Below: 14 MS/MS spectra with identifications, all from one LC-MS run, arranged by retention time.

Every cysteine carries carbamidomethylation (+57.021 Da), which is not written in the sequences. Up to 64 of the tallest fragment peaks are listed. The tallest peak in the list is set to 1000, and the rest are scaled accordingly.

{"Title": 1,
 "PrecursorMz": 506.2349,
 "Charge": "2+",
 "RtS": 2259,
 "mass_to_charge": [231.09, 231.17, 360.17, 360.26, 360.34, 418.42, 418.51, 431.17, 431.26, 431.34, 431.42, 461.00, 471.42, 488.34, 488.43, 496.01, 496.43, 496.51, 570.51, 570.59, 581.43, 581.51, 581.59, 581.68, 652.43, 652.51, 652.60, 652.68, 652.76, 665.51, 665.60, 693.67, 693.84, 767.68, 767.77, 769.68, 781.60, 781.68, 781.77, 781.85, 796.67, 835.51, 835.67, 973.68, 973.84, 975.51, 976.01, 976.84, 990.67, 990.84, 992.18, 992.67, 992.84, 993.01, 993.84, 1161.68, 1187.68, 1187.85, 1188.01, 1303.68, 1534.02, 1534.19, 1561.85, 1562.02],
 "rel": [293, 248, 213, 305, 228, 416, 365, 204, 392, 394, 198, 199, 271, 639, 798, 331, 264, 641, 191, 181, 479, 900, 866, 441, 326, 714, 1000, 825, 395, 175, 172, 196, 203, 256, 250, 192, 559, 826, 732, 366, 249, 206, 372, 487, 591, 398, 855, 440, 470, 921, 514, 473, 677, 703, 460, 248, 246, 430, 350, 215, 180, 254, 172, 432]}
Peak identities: 231.09 = b2, 360.26 = b3, 418.42 = y4, 431.34 = b4, 581.51 = y5, 652.60 = y6, 665.51 = b6, 781.68 = y7
Proposed sequence: DDEAYASIK
How sure: 90%

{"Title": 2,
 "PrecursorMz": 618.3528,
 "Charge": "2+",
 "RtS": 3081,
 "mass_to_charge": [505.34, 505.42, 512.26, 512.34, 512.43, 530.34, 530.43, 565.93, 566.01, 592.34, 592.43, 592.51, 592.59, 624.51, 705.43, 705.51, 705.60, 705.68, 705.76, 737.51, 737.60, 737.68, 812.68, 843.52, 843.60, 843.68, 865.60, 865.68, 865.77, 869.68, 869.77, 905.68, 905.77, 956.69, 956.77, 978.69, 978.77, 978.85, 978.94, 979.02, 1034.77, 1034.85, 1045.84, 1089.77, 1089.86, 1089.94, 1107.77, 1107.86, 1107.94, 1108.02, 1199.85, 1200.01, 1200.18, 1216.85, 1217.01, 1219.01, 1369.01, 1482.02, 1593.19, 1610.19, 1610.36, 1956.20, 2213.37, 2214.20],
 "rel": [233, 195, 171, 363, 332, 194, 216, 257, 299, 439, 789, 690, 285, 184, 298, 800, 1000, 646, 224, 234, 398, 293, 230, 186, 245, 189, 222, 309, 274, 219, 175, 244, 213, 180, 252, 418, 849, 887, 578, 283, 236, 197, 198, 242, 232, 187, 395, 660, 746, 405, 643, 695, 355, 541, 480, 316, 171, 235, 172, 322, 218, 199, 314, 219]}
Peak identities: 624.51 = y6, 737.60 = y7, 865.68 = y8, 869.68 = b8, 978.85 = y9, 1089.77 = b10, 1107.94 = y10
Proposed sequence: KELQITGVGYK
How sure: 90%

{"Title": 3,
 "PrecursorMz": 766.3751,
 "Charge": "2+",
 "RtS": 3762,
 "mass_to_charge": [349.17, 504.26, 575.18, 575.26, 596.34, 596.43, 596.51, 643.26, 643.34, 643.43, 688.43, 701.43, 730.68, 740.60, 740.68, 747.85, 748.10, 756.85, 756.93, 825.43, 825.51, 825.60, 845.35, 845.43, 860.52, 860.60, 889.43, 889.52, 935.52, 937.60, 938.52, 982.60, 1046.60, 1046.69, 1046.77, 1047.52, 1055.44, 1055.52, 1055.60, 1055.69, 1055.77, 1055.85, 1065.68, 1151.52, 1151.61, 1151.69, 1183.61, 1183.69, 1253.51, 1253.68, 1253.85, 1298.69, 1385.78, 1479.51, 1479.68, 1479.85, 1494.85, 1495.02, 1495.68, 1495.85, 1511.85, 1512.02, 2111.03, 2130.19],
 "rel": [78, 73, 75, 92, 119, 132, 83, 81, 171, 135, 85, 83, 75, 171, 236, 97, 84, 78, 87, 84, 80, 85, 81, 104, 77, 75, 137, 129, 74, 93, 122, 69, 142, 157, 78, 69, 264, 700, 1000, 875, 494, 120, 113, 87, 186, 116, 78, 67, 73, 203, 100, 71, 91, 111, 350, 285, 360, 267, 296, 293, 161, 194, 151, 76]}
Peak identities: 349.17 = b3, 643.34 = y5, 845.43 = y7, 889.43 = b8, 1055.60 = y9, 1151.61 = b10, 1183.61 = y10, 1298.69 = b11, 1385.78 = b12
Proposed sequence: YGQKPISDFDFSK
How sure: 90%

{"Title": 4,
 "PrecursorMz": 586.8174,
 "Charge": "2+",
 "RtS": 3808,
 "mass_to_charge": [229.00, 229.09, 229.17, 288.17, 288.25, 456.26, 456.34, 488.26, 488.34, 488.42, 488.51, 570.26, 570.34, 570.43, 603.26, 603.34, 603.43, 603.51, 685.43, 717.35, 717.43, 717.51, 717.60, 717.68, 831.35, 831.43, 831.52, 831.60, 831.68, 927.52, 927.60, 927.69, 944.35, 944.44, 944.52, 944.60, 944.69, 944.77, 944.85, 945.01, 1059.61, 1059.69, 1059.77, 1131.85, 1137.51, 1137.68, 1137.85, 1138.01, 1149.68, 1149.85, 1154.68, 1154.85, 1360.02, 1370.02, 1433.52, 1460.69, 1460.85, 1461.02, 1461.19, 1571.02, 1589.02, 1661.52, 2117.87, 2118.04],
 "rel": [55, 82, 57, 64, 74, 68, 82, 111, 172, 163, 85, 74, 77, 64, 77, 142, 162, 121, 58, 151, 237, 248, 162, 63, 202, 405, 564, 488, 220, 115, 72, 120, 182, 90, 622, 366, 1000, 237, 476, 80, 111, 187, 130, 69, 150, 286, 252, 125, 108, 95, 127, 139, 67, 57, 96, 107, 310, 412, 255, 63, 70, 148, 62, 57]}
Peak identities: 229.09 = b2, 288.25 = y2, 456.34 = b4, 488.34 = y4, 570.34 = b5, 603.43 = y5, 685.43 = b6, 717.51 = y6, 831.52 = y7, 927.69 = y8-NH3, 944.69 = y8, 1059.69 = y9
Proposed sequence: IDINNDSLLR
How sure: 90%

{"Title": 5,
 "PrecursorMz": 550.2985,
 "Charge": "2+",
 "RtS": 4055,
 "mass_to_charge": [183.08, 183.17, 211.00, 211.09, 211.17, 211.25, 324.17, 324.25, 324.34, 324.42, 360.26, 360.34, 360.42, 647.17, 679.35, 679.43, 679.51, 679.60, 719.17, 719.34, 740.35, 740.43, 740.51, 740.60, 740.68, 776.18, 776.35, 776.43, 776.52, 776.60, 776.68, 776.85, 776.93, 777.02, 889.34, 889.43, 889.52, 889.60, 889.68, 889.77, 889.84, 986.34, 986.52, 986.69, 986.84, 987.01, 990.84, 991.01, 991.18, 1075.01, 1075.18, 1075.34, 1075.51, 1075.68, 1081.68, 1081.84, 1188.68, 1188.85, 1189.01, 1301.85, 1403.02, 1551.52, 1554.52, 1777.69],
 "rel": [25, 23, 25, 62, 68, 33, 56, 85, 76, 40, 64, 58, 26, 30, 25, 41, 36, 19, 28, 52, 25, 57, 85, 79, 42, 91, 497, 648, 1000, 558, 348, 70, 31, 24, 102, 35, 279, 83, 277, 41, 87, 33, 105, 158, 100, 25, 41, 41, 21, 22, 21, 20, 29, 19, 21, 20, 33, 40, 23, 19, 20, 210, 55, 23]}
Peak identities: 183.08 = a2, 211.17 = b2, 324.25 = b3, 360.26 = y3, 679.43 = y6, 740.51 = b7, 776.52 = y7, 889.52 = y8, 986.69 = y9
Proposed sequence: LPLPGFDQGR
How sure: 90%

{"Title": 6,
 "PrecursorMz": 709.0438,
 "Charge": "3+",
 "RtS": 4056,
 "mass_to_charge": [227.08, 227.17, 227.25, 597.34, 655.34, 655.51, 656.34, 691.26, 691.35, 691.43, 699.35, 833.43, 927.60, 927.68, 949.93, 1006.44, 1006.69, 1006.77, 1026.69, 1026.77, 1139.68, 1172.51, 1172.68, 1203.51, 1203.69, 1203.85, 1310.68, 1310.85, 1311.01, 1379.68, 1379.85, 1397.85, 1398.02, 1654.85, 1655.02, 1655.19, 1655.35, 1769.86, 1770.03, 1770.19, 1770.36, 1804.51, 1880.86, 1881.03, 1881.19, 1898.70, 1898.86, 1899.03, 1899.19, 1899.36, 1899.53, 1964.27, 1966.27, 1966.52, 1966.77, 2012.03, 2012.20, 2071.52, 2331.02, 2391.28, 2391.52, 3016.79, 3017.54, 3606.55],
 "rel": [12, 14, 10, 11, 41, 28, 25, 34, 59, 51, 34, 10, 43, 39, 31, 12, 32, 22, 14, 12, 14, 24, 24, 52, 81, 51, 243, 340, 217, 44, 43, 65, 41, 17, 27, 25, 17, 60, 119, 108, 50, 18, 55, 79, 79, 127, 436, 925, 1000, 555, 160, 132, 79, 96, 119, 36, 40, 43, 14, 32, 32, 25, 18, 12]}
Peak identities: 227.17 = b2, 949.93 = y16²⁺, 1006.69 = y17²⁺, 1026.69 = y8, 1139.68 = y9, 1655.02 = y14, 1770.03 = y15, 1881.03 = y16-H2O, 1899.19 = y16, 2012.20 = y17
Proposed sequence: IIEDTNTQALYINYKPTK
How sure: 90%

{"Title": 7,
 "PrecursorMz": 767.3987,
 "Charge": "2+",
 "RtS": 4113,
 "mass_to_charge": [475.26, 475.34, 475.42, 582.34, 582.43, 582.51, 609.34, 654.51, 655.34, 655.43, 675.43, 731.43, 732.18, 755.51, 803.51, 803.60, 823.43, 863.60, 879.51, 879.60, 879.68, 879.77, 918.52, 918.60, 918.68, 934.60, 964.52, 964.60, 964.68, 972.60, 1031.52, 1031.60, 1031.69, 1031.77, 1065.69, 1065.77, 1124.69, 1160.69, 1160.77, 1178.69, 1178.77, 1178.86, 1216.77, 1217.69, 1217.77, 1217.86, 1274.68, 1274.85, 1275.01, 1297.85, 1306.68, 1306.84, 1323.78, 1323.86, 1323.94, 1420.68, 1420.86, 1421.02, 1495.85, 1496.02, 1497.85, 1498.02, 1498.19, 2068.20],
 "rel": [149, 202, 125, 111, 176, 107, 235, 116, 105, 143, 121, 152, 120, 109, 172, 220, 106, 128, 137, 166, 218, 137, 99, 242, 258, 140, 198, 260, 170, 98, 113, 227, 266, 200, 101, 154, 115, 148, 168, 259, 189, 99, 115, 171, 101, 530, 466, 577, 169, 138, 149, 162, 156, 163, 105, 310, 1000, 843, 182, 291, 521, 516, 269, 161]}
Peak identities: 475.26 = y4, 675.43 = y6, 731.43 = b6, 803.60 = y7, 918.68 = y8, 1031.69 = y9, 1160.77 = y10, 1306.84 = y11-NH3, 1323.86 = y11, 1420.86 = y12
Proposed sequence: IPYELDQSISVNR
How sure: 90%

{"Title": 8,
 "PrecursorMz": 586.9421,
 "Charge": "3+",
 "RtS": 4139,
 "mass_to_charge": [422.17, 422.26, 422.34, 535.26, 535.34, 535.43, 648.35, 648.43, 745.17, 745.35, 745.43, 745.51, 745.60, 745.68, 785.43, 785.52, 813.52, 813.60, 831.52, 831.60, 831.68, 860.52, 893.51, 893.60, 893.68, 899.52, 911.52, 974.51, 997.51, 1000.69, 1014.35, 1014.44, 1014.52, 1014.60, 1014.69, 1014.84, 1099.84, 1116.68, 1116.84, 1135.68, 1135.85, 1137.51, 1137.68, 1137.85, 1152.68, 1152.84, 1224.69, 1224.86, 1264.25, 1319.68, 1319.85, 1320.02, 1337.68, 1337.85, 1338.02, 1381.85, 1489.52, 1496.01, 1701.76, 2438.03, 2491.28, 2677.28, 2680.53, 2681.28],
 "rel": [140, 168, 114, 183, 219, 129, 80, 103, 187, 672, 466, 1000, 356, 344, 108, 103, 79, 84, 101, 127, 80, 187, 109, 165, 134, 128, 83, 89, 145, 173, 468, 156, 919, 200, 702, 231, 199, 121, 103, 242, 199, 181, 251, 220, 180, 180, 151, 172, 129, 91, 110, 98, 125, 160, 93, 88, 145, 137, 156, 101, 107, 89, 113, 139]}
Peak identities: 422.26 = y3, 535.34 = y4, 648.43 = y5, 745.51 = y6, 785.43 = b8, 860.52 = y7, 899.52 = b9, 974.51 = y8, 997.51 = b10-NH3, 1014.52 = b10, 1224.86 = b12, 1319.68 = b13-H2O, 1337.85 = b13
Proposed sequence: ASGHIDGFNDPLIDCK
How sure: 90%

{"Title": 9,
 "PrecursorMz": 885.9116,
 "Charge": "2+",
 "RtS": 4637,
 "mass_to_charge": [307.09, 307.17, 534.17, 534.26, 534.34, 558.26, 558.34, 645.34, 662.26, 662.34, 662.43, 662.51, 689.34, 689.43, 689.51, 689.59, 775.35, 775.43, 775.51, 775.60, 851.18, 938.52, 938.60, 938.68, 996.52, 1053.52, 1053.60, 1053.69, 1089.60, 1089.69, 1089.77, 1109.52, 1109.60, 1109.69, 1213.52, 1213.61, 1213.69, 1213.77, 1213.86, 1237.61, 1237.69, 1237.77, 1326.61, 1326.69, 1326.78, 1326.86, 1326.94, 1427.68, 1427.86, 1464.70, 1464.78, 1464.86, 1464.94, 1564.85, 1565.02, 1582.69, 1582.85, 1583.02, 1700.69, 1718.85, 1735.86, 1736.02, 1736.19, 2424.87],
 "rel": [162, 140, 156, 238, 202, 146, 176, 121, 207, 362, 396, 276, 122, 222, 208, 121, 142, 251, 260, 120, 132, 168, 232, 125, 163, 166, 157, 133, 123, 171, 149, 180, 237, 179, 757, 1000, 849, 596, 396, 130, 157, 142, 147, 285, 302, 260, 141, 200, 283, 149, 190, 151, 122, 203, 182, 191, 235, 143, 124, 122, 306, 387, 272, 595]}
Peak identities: 307.09 = y2, 534.26 = y4, 558.34 = b5, 645.34 = y5-NH3, 662.43 = y5, 775.51 = y6, 938.60 = y7, 996.52 = b8, 1053.52 = y8, 1109.60 = b9, 1213.61 = y9, 1237.69 = b10, 1326.78 = y10, 1464.78 = b12, 1564.85 = y12-H2O, 1582.85 = y12
Proposed sequence: STQQICDYIQNICK
How sure: 99%

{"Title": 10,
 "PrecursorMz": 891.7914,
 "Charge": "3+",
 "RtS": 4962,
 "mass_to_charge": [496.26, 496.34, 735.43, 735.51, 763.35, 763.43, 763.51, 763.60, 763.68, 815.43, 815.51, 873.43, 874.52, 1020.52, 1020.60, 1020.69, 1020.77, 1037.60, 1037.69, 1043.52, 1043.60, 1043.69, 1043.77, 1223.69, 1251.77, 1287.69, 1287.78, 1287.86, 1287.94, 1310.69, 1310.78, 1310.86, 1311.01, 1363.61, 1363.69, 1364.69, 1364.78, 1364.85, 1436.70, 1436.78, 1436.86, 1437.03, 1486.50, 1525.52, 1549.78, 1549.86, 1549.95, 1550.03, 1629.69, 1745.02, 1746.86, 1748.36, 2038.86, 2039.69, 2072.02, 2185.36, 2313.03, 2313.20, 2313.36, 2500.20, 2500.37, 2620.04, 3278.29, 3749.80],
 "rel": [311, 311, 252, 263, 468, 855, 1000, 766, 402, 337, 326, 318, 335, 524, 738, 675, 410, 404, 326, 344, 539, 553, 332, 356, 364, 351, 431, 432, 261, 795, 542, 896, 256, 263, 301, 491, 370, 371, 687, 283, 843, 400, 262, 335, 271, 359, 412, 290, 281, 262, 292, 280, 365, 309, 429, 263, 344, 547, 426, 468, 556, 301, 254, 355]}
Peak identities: 815.43 = y7, 873.43 = b16²⁺, 1043.69 = y9, 1310.86 = y12, 1363.69 = b12, 2072.02 = b19, 2185.36 = b20, 2313.20 = b21
Proposed sequence: RTQIFSTATDNQPAVDINVLQGER
How sure: 90%

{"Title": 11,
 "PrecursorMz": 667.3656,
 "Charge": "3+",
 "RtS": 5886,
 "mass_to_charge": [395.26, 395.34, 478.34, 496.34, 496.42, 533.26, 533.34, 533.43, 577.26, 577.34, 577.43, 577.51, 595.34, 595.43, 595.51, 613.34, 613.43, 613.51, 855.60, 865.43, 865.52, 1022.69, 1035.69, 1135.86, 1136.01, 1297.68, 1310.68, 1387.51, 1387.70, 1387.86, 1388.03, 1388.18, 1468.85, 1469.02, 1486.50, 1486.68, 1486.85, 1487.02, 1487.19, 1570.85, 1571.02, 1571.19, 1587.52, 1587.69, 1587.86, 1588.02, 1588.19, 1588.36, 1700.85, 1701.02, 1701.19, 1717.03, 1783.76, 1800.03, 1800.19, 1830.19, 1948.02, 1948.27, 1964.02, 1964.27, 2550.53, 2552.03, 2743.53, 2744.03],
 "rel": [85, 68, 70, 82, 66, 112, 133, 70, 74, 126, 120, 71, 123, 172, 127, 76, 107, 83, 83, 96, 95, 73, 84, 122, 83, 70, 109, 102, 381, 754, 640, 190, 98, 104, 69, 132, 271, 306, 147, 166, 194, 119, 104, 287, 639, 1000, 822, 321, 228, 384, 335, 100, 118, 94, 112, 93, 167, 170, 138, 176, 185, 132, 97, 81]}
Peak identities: 395.26 = b4-H2O, 496.34 = b5-H2O, 533.34 = y5, 595.34 = b6-H2O or b13-H2O²⁺, 613.43 = b6, 865.43 = y8, 1022.69 = b11, 1035.69 = y10, 1135.86 = b12, 1387.86 = y14, 1468.85 = y15-H2O, 1487.02 = y15, 1571.02 = y16-NH3, 1588.02 = y16, 1701.02 = y17, 1800.19 = y18
Proposed sequence: EAVITVPGVVGLANFSANNK
How sure: 90%

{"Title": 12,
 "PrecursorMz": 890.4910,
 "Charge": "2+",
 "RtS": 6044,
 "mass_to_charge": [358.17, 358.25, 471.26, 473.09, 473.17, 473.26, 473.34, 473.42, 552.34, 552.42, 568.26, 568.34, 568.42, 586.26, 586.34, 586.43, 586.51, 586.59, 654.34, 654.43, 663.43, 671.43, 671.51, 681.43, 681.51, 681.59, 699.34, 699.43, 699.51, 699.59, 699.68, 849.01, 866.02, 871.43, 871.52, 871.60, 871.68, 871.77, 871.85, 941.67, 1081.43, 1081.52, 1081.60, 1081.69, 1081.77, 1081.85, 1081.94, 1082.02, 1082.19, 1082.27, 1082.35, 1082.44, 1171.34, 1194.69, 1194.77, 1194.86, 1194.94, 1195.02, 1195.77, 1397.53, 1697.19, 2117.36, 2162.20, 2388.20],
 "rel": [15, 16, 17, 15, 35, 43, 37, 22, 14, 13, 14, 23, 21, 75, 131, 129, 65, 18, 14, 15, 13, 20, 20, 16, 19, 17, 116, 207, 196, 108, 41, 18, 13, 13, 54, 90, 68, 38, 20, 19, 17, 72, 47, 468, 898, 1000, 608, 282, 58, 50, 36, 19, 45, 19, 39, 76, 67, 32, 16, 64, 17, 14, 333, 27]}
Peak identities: 473.26 = b4, 568.34 = b5-H2O, 586.34 = b5, 681.51 = b6-H2O, 699.43 = b6, 871.60 = y8, 1081.85 = y10, 1194.86 = y11
Proposed sequence: IDDELIPLPVNVDSIK
How sure: 90%

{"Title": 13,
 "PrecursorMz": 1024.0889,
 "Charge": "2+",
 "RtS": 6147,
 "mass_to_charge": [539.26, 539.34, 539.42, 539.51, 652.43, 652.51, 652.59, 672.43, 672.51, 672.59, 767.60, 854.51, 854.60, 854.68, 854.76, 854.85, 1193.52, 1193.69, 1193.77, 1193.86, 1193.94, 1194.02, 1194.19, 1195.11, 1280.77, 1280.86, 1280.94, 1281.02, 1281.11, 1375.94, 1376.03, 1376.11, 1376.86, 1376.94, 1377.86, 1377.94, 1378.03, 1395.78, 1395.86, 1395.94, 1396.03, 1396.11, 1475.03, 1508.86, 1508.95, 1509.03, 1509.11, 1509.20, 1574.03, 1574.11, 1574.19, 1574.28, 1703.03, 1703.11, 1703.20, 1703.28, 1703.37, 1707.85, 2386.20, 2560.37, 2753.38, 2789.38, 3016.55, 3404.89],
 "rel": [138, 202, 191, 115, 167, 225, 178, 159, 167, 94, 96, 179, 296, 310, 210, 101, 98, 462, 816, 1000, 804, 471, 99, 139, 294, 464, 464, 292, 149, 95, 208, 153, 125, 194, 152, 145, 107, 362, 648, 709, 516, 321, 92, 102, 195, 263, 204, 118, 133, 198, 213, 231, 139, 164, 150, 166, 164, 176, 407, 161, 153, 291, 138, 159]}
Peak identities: 539.34 = b6, 652.51 = b7, 672.51 = y6, 767.60 = b8, 854.68 = b9, 1193.86 = y11, 1280.86 = y12, 1376.03 = b14, 1395.94 = y13, 1475.03 = b15, 1509.03 = y14, 1574.28 = b16, 1703.28 = b17
Proposed sequence: GLILAAIDSPDPVIVVEPTK
How sure: 90%

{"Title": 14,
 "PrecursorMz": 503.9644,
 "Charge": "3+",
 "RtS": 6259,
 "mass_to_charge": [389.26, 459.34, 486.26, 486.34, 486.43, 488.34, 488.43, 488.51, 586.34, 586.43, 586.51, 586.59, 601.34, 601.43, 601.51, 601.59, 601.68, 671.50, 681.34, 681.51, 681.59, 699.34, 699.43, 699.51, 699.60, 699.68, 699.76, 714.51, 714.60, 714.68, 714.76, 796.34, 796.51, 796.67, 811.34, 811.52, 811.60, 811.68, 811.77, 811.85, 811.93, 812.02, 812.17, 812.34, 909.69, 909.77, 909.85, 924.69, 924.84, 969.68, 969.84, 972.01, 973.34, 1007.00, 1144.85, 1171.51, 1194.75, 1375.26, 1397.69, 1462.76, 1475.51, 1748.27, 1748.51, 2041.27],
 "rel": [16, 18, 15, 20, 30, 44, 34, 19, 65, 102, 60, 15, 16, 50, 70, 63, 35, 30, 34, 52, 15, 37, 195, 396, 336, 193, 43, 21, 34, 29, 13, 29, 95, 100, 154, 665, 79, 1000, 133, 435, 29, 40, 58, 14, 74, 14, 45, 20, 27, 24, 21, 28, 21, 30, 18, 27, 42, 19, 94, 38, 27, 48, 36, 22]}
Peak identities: 488.34 = y4, 586.43 = b5, 601.51 = y5, 681.51 = b6-H2O, 699.51 = b6, 714.60 = y6, 796.67 = b7, 811.68 = y7, 909.69 = b8, 924.84 = y8
Proposed sequence: THSFLLPILNNLK
How sure: 90%

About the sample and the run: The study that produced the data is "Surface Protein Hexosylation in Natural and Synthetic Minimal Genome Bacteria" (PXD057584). Species in the dataset: Mycoplasmoides genitalium G37 and Mycoplasma mycoides subsp. capri str. GM12. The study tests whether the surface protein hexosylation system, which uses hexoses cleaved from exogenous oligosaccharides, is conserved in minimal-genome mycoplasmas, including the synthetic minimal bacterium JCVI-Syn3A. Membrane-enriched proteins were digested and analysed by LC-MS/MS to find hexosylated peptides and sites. The sample: strain: JCVI-Syn3A; material: membrane-enriched cell fraction; genotype: synthetic minimal genome; medium: SP4 medium with 3 mg/mL maltose; time: stationary phase; extract: trypsin/Lys-C digest, C18 cleanup. For digestion, trypsin was used. The mass spectrometer was LTQ Orbitrap Velos Pro. Fragment m/z values are accurate only to about 0.5.